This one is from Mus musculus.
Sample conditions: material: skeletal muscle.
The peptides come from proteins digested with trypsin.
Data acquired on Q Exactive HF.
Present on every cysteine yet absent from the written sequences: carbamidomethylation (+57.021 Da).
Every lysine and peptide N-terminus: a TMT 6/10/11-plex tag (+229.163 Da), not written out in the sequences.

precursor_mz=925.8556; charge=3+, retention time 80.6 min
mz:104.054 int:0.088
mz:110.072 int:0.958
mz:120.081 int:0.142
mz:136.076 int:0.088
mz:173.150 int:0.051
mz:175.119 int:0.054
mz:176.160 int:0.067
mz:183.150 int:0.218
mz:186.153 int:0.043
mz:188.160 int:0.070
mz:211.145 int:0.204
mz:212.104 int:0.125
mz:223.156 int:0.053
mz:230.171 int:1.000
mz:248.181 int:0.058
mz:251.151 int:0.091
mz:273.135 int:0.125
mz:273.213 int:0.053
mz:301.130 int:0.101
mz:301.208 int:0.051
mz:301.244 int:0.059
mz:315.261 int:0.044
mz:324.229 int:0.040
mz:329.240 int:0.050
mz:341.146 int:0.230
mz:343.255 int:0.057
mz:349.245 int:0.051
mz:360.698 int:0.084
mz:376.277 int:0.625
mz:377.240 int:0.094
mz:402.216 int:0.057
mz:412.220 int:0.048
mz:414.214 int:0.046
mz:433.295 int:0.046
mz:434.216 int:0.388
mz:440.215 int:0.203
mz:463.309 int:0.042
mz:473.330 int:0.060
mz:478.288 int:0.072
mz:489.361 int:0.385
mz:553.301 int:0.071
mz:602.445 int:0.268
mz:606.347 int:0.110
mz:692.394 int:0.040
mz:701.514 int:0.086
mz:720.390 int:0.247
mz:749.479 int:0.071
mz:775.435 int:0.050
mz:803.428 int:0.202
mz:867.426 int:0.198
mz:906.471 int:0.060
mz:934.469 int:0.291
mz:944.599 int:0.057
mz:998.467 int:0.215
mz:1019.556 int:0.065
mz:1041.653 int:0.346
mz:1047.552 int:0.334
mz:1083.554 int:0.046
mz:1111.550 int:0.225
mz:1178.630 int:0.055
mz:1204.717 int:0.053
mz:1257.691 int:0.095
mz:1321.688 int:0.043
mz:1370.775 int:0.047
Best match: FTQNM[Oxidation]MLPIIHYPNEVIIK [0.99]
Mods: oxidation on M5
Precursor error: +6.5 ppm
Intensity explained: 82%
Backbone bonds with an ion: 15 of 18
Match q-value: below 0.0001
From protein: NAD(P)H oxidoreductase RTN4IP1, mitochondrial (Rtn4ip1, Q924D0)
Organism: Mus musculus
Order not fixed by the main ion series: P8-I9, I10-H11, N14-E15
Peak assignments: 104.054: M immonium | 110.072: H immonium | 120.081: F immonium | 136.076: Y immonium | 183.150: int(LP-CO) | 211.145: int(LP) | 212.104: int(PN) | 223.156: int(IH-CO) | 230.171: cleaved tag | 251.151: int(IH) | 273.135: int(HY-CO) | 301.130: int(HY) | 324.229: int(LPI) | 341.146: int(PNE) | 349.245: a1+ | 376.277: y1+ | 377.240: b1+ | 414.214: int(IHY) | 440.215: int(PNEV) | 478.288: b2+ | 489.361: y2+ | 553.301: int(PNEVI) | 602.445: y3+ | 606.347: b3+ | 692.394: a4+ | 701.514: y4+ | 720.390: b4+ | 803.428: b5-CH4SO+ | 867.426: b5+ | 934.469: b6-CH4SO+ | 944.599: y6+ | 998.467: b6+ | 1041.653: y7+ | 1047.552: b7-CH4SO+ | 1083.554: a7+ | 1111.550: b7+ | 1204.717: y8+ | 1257.691: b9-CH4SO+ | 1321.688: b9+ | 1370.775: b10-CH4SO+